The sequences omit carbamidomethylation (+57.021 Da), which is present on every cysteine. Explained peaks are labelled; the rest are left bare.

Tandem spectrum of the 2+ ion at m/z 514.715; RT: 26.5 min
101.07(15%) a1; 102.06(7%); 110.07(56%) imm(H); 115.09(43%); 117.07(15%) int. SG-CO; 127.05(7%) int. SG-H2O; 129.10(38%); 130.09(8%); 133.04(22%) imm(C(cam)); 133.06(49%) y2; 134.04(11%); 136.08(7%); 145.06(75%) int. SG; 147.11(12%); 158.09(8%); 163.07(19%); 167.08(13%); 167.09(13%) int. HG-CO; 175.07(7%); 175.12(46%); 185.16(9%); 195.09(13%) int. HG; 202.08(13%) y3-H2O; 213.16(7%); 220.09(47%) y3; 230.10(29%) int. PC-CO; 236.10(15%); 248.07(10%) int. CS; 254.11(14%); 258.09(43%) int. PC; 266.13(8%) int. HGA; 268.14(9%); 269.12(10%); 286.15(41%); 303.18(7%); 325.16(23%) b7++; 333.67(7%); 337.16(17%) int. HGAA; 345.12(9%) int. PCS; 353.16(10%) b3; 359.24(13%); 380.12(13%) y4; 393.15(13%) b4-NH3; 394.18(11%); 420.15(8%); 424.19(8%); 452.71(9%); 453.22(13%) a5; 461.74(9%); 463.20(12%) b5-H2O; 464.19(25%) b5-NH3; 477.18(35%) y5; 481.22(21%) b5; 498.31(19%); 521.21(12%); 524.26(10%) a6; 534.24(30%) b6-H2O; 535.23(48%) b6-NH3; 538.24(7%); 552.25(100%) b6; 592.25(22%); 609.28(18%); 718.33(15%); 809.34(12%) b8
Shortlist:
1. QSHGAAPCSGG [firm, 99%]
Mods: only the fixed ones
Precursor neutral mass: 1027.415 Da
Specificity: one end was not made by the enzyme
Residues whose order the peaks leave open: Q1-H3, G4-A5

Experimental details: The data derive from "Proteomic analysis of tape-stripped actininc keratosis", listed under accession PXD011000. The specimen is from Homo sapiens. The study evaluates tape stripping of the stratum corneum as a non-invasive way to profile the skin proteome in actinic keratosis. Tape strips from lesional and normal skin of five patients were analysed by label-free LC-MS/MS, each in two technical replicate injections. Tape-stripped stratum corneum; RapiGest extraction with sonication and heating, TCEP reduction, iodoacetamide alkylation, trypsin digestion, Oasis HLB desalting; label-free LC-MS/MS on Q Exactive. Sample details: material: skin stratum corneum (tape strip); clinical group: actinic keratosis lesion. Enzymatic digestion was performed using trypsin. Measured on Q Exactive (HCD).